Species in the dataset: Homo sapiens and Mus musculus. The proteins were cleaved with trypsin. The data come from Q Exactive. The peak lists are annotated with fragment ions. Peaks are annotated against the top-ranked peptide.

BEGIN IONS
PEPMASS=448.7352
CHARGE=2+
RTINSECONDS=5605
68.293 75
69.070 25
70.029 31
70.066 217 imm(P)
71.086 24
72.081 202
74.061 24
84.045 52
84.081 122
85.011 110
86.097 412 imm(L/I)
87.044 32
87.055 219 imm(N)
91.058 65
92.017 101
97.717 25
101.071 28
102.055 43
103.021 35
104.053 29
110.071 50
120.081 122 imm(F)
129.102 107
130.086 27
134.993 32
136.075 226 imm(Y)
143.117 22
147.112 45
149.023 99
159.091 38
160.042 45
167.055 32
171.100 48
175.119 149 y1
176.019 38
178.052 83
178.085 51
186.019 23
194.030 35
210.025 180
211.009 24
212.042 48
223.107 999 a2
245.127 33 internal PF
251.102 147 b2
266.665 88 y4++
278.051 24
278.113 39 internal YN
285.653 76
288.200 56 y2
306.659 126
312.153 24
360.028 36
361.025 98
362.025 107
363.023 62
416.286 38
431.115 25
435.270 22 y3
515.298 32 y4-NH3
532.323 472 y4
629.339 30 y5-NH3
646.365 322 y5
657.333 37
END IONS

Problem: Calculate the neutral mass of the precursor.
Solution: First m/z − 1.00728, then × 2: 895.456 Da.

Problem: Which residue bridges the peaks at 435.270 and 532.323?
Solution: The match is proline (P): gap 97.053, residue mass 97.053.

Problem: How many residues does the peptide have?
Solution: Peptide length = 7 residues.

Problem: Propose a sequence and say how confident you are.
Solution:
1) SYNPFLR (0.98)

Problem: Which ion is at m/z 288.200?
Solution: m/z 288.200 is due to y2, that is, the last 2 residues (LR), charge 1+.

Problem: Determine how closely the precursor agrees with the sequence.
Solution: That is an error of +0.7 ppm, since the calculated m/z is 448.7349.